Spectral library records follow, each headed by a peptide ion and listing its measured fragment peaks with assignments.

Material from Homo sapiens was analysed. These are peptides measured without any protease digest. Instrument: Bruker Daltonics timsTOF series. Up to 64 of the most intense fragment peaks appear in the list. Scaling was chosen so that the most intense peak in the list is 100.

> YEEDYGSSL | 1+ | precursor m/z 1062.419
• 231.093 (3%)
• 293.107 (5%) "b2"
• 299.128 (3%)
• 331.150 (2%)
• 374.113 (5%)
• 389.144 (2%)
• 391.139 (2%)
• 396.201 (3%)
• 411.208 (2%)
• 414.199 (2%)
• 425.182 (2%)
• 436.193 (3%)
• 442.188 (8%)
• 447.144 (3%)
• 465.159 (3%)
• 490.212 (5%)
• 508.231 (3%) "y5-18"
• 526.242 (9%) "y5"
• 534.176 (3%)
• 537.177 (17%) "b4"
• 543.237 (5%)
• 554.198 (6%)
• 571.228 (24%)
• 588.255 (3%)
• 606.219 (5%)
• 613.217 (2%)
• 622.202 (3%)
• 627.214 (2%)
• 628.236 (3%)
• 641.265 (4%) "y6"
• 653.238 (3%)
• 655.209 (5%)
• 656.223 (2%)
• 657.301 (6%)
• 669.269 (4%)
• 672.250 (17%) "a5"
• 674.317 (3%)
• 681.225 (4%)
• 700.242 (6%) "b5"
• 702.266 (17%)
• 704.255 (5%)
• 715.241 (7%)
• 720.280 (100%)
• 729.271 (2%) "a6"
• 734.294 (5%)
• 739.247 (3%) "b6-18"
• 749.343 (2%)
• 757.262 (4%) "b6"
• 767.352 (6%)
• 770.311 (2%) "y7"
• 773.418 (2%)
• 785.367 (8%)
• 802.317 (2%)
• 816.302 (5%) "a7"
• 826.276 (5%) "b7-18"
• 833.366 (13%)
• 844.292 (8%) "b7"
• 913.316 (3%) "b8-18"
• 914.397 (11%)
• 931.326 (3%) "b8"
• 932.340 (8%)
• 1026.393 (3%)
• 1027.443 (13%)
• 1044.415 (5%) "parent-18"
Confidence: confident, 99%

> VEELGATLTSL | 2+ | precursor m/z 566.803
• 243.129 (19%)
• 280.148 (7%)
• 285.158 (8%)
• 320.177 (11%) "y3"
• 358.154 (16%) "b3"
• 375.173 (7%)
• 390.161 (26%)
• 398.222 (7%)
• 426.231 (18%)
• 444.239 (7%)
• 457.739 (8%)
• 469.239 (7%)
• 471.242 (10%) "b4"
• 478.241 (7%)
• 501.194 (15%)
• 503.245 (20%)
• 516.297 (9%) "y5-18"
• 519.204 (14%)
• 536.253 (14%)
• 539.317 (7%)
• 557.323 (8%)
• 572.303 (8%)
• 581.310 (7%)
• 584.308 (20%)
• 586.268 (23%)
• 599.299 (30%) "b6"
• 604.291 (8%)
• 611.298 (14%)
• 614.278 (24%)
• 626.347 (12%)
• 630.245 (9%)
• 632.284 (16%)
• 640.361 (7%)
• 648.261 (10%)
• 664.321 (15%)
• 672.349 (7%) "a7"
• 682.335 (43%) "b7-18"
• 684.338 (8%)
• 700.348 (51%) "b7"
• 705.348 (7%)
• 713.361 (10%)
• 724.380 (7%)
• 733.336 (37%)
• 743.320 (19%)
• 745.372 (27%)
• 751.362 (8%)
• 761.330 (100%)
• 763.329 (7%)
• 765.375 (9%)
• 769.395 (7%)
• 776.413 (7%)
• 795.416 (20%) "b8-18"
• 813.436 (19%) "b8"
• 855.529 (7%)
• 856.396 (13%)
• 870.457 (8%)
• 874.413 (37%)
• 885.511 (13%)
• 896.469 (18%) "b9-18"
• 915.477 (12%)
• 965.511 (13%)
• 971.492 (11%)
• 1002.471 (7%)
• 1132.633 (18%)
Confidence: confident, 99%